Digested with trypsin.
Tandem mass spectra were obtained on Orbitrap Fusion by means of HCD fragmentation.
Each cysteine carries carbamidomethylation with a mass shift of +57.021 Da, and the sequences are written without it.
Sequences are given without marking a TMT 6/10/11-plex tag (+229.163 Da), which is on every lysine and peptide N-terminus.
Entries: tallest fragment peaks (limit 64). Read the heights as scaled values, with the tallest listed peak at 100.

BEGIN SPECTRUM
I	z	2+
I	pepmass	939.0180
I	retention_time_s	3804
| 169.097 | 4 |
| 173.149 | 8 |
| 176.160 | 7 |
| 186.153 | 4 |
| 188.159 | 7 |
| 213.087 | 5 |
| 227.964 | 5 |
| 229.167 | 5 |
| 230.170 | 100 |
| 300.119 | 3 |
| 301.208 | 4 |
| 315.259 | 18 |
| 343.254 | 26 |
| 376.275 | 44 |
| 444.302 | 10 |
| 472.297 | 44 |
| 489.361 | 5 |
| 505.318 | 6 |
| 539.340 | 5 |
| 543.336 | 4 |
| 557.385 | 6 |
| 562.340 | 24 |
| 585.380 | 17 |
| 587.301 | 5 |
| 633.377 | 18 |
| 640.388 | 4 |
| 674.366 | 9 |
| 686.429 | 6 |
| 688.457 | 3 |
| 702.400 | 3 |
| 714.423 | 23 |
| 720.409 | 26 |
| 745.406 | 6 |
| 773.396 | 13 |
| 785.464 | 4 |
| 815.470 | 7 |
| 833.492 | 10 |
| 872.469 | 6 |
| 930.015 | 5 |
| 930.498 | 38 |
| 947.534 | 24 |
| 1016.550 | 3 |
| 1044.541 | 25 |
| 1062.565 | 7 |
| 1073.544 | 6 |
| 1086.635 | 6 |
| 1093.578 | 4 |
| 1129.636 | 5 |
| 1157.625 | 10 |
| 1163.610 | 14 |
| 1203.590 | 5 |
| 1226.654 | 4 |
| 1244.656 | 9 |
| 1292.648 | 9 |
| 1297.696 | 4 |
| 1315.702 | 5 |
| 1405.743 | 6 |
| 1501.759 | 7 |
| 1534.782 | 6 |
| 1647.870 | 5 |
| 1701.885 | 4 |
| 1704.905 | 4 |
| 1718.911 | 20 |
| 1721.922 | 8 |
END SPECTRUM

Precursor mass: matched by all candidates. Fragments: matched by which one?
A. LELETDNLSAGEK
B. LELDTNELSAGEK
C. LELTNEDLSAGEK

Select A (LELETDNLSAGEK).

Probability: 99%
Peak identities:
230.170 → cleaved tag
376.275 → y1+
472.297 → b2+
930.498 → b6+
343.254 → b1+
720.409 → y5+
1044.541 → b7+
562.340 → y3+
947.534 → y7+
714.423 → b4+
633.377 → y4+
315.259 → a1+
585.380 → b3+
1163.610 → y9+
1157.625 → b8+
833.492 → y6+
444.302 → a2+
1244.656 → b9+
1292.648 → y10+
815.470 → b5+
1062.565 → y8+
1501.759 → b12+
1534.782 → y12+
686.429 → a4+
1405.743 → y11+
557.385 → a3+
505.318 → y2+
1129.636 → a8+
930.015 → precursor-H2O++
1315.702 → b10+
1226.654 → b9-H2O+
702.400 → y5-H2O+
1016.550 → a7+